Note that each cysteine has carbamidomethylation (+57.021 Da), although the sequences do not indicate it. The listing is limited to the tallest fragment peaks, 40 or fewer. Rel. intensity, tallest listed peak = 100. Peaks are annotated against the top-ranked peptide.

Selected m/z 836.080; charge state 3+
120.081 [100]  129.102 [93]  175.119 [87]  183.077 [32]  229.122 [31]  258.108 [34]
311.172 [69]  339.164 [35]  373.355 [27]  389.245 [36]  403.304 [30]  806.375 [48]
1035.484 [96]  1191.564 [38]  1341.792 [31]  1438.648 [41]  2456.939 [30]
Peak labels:
* 175.119 = y1
* 389.245 = y3
* 806.375 = y6
* 1035.484 = y8
* 1191.564 = y10
* 1438.648 = y12
* 258.108 = b3
* 183.077 = b2-H2O
* 339.164 = b4-H2O
Peptide call: EAGVVTEVIAVSCGVTQCQETLR
Estimated probability: 90%
Alternative assignments: n/a
Formula: C103H176N30O38S2
Bond coverage: 7 of 22
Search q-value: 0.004
Protein: Electron transfer flavoprotein subunit beta (fixA, Q0KDG0)
Organism: Cupriavidus necator
Observed mass: 2505.218 Da

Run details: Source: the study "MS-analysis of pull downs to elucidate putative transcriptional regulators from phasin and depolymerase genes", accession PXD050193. The sample is from Cupriavidus necator H16. Recorded for this sample: strain: Re2058/pCB113 (derived from H16); material: promoter pull-down eluate from crude protein extract; medium: mineral salts medium with canola oil and urea; treatment: promoter DNA pull-down. Enzymatic digestion was performed using trypsin. Mass spectrometer: Q Exactive HF. Charge deconvolution was applied to those fragments whose charge was readable.